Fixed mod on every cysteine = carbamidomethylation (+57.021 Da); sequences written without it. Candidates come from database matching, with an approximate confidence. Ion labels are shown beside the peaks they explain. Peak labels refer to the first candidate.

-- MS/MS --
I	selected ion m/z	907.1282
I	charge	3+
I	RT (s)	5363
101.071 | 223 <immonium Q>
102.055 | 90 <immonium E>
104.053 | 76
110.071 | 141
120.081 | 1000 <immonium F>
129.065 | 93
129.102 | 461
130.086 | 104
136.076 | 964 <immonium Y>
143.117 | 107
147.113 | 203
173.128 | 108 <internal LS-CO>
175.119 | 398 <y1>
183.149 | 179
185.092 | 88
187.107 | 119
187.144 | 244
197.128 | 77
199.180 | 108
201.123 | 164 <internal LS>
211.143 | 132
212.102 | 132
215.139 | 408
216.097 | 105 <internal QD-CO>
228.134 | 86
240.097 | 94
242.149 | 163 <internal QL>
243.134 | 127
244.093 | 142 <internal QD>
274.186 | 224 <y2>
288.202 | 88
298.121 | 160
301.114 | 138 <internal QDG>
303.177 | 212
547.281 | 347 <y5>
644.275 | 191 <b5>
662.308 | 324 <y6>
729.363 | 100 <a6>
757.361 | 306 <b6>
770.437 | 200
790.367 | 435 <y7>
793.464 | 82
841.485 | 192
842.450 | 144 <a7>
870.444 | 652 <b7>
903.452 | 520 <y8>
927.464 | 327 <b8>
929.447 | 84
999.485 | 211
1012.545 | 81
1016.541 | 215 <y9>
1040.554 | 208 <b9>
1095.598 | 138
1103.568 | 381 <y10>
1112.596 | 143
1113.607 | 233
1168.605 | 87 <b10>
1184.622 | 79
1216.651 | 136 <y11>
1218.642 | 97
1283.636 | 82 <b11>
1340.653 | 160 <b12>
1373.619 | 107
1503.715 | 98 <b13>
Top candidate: RN[-17.0265]DFQLIGIQDGYLSLLQDSGEVR
Confidence: tentative
Competing matches: RNDFQ[-17.0265]LIGIQDGYLSLLQDSGEVR (speculative)
Precursor neutral mass: 2718.363 Da

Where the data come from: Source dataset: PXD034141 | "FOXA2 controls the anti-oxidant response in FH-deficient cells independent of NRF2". Species sampled: Mus musculus. Protease for the digest: trypsin. Peptides were fragmented with HCD and the spectra were recorded on Q Exactive HF.